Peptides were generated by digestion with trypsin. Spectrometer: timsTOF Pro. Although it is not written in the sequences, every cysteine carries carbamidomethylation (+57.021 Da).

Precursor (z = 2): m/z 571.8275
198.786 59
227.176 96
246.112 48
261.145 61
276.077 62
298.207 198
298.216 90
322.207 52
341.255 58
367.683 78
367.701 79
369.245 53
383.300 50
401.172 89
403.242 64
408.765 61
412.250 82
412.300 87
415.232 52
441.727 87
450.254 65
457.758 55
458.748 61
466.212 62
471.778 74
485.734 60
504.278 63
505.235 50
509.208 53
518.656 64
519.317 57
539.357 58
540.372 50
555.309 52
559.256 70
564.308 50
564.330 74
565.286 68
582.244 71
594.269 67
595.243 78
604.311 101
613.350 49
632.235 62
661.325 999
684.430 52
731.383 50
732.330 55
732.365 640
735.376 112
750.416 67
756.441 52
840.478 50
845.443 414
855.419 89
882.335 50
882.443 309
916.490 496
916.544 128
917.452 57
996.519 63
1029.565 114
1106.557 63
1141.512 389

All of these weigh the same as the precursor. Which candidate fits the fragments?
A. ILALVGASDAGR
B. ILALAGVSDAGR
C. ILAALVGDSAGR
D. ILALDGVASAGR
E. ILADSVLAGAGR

B
The b and y ion matches total 9 for A, 12 for B, 10 for C, 8 for D and 7 for E.

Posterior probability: 0.99
Fragment assignments: {"227.176": "b2", "298.216": "b3", "401.172": "y4-NH3", "458.748": "y10++", "505.235": "y5", "539.357": "b6", "604.311": "y6", "661.325": "y7", "732.365": "y8", "840.478": "b9", "845.443": "y9", "916.490": "y10", "1029.565": "y11"}